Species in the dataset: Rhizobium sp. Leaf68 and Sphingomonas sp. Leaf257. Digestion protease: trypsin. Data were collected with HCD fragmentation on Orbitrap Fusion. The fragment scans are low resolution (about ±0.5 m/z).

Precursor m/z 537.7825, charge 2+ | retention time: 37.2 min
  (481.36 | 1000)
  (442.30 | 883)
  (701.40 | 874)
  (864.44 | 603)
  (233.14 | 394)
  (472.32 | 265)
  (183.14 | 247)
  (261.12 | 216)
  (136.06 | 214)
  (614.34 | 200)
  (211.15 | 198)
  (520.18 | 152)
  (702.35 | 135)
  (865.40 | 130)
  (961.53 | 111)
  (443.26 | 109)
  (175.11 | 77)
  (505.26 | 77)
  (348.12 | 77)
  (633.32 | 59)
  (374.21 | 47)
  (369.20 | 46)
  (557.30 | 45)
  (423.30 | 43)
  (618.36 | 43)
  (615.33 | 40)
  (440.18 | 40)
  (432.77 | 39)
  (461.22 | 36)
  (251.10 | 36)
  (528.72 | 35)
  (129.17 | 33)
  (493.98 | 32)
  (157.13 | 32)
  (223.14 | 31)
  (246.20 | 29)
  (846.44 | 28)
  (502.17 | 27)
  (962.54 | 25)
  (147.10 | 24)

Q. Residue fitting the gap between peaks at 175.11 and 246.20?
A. They sit 71.09 apart, and that matches alanine (A) (residue mass 71.04).

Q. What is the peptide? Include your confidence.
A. LPYSGDPVAR
Match confidence: very high

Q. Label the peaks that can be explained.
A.
175.11 y1
246.20 y2
442.30 y4
557.30 y5
614.34 y6
701.40 y7
864.44 y8
432.77 y8²⁺
961.53 y9
481.36 y9²⁺
211.15 b2
374.21 b3
461.22 b4
633.32 b6
157.13 y1-H2O
846.44 y8-H2O
472.32 y9-H2O²⁺
183.14 a2
528.72 prec-H2O²⁺
136.06 immonium Y
702.35 y7 13C
865.40 y8 13C
962.54 y9 13C

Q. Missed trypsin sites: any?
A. Missed sites: 0.